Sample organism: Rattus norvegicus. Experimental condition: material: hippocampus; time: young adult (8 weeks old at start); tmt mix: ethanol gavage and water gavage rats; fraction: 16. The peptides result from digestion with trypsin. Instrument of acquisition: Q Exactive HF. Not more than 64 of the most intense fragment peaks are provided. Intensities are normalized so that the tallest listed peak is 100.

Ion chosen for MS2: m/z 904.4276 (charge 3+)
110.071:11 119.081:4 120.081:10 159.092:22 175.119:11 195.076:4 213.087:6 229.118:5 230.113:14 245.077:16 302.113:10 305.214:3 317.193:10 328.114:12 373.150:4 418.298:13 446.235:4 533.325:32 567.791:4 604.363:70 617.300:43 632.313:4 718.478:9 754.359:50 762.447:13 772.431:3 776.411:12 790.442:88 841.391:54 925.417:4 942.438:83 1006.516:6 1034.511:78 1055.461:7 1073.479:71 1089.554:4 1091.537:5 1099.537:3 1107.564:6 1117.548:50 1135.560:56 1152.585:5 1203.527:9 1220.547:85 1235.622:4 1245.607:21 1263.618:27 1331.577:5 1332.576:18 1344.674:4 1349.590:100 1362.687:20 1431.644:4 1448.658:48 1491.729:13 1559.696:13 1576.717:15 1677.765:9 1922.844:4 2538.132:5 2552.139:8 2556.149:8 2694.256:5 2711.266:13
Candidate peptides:
1) (tmtpro)-LDAWDETQVEFMTSHGNEAAR [0.99]
Calculated monoisotopic mass: 2710.2618 Da
Share of listed intensity explained: 91%
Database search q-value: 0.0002
Order not shown by the fragments: D5-E6, G16-N17
Annotation:
y12: 1349.590
b4: 790.442
y11: 1220.547
y9: 942.438
b6: 1034.511
y10: 1073.479
b3: 604.363
b7: 1135.560
y8: 841.391
b7-H2O: 1117.548
y7: 754.359
y13: 1448.658
y6: 617.300
b2: 533.325
b8: 1263.618
imm(W): 159.092
b8-H2O: 1245.607
b9: 1362.687
int DE: 245.077
y14: 1576.717
int TQ: 230.113
precursor: 2711.266
b10: 1491.729
y14-NH3: 1559.696
b1: 418.298
a4: 762.447
y1: 175.119
imm(H): 110.071
y3: 317.193
imm(F): 120.081
int WD: 302.113
y11-NH3: 1203.527
y15: 1677.765
y10-H2O: 1055.461
a7: 1107.564
a6: 1006.516
y12-H2O: 1331.577
int VE: 229.118
y9-NH3: 925.417
y13-NH3: 1431.644
b9-H2O: 1344.674
y4: 446.235
a8: 1235.622
int DAW: 373.150
b4-H2O: 772.431
intact tag: 305.214